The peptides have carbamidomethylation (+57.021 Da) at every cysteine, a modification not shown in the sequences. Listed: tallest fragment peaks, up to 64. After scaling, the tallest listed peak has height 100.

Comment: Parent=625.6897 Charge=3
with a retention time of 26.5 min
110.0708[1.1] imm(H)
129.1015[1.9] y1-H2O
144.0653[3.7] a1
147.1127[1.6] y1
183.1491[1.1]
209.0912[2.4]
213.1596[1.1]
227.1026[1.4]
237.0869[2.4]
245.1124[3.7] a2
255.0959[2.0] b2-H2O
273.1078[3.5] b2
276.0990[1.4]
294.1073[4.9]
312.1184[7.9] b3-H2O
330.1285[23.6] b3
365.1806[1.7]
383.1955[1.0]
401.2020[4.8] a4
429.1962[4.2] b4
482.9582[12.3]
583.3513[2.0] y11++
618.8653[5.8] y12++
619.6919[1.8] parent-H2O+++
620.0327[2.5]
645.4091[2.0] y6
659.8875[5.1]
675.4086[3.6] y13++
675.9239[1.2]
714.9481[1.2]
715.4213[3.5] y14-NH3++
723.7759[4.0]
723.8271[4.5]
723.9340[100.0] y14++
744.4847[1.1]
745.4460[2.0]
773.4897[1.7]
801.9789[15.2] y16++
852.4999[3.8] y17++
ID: (+42.01)-ETGVPIAGRHAVVVGRSK (confidence 99%)
Mods: acetylation on the N-terminus | Elemental formula: C81H139N27O24 | Calculated mass: 1874.0486 Da | Precursor neutral mass: 1874.047 Da

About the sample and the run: The sample material stems from Homo sapiens. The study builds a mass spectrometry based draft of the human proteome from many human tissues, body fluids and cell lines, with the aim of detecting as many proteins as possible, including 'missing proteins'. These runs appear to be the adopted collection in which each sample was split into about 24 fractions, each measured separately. The digesting enzyme was trypsin. Fragmentation used: HCD.